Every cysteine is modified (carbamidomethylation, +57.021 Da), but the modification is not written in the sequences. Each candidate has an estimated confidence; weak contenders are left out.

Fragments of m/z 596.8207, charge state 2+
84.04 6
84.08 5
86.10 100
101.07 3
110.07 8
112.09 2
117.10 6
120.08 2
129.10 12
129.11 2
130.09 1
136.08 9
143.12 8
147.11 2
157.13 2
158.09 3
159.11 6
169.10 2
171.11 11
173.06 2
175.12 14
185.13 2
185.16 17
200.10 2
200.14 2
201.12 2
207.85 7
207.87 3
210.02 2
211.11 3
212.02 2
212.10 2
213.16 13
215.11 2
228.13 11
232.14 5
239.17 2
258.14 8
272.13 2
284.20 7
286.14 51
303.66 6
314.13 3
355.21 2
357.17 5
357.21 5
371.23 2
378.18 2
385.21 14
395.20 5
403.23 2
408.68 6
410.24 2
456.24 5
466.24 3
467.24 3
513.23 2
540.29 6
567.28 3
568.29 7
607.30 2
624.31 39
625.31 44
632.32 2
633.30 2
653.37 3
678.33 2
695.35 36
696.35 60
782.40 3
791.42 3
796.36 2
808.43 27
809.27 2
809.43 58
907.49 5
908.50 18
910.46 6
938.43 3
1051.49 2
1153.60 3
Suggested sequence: GDIVLAGTAYGR
How sure: firm
Also possible: none
Chemical formula: C52H85N15O17 | Theoretical neutral mass: 1191.6248 Da | Error: +1.7 ppm | Share of listed intensity explained: 50% | Cleavages seen: 10 of 11 | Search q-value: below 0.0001 | Order not fixed by the main ion series: G1-D2
Peak assignments:
mz,ion
175.12,y1 +R
232.14,y2 +G
395.20,y3 +Y
466.24,y4 +A
567.28,y5 +T
624.31,y6 +G
695.35,y7 +A
808.43,y8 +L
907.49,y9 +V
173.06,b2 +GD
286.14,b3 +I
385.21,b4 +V
158.09,y1-17
215.11,y2-17
378.18,y3-17
258.14,a3
357.21,a4
157.13,LA-28 internal
185.13,LA internal
185.16,IV-28 internal
213.16,IV internal
284.20,VLA internal
86.10,imm(L/I)
112.09,imm(R-17)
129.11,imm(R)
136.08,imm(Y)

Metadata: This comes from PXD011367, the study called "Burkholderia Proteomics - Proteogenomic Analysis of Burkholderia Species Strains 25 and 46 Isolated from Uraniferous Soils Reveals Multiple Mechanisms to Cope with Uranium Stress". organism=Burkholderia sp. H5.7(2011). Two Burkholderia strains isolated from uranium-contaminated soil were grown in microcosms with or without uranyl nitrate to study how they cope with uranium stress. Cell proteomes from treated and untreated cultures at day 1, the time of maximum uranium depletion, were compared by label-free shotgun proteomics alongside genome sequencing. Experimental condition: strain: SRS-46; genome: SAMN08567954; material: cells; treatment: untreated (no uranium); dose: 0 µM uranium; time: 1 day; medium: 4 M medium with 0.04% yeast extract. Peptides were generated by digestion with trypsin. Instrument | Q Exactive.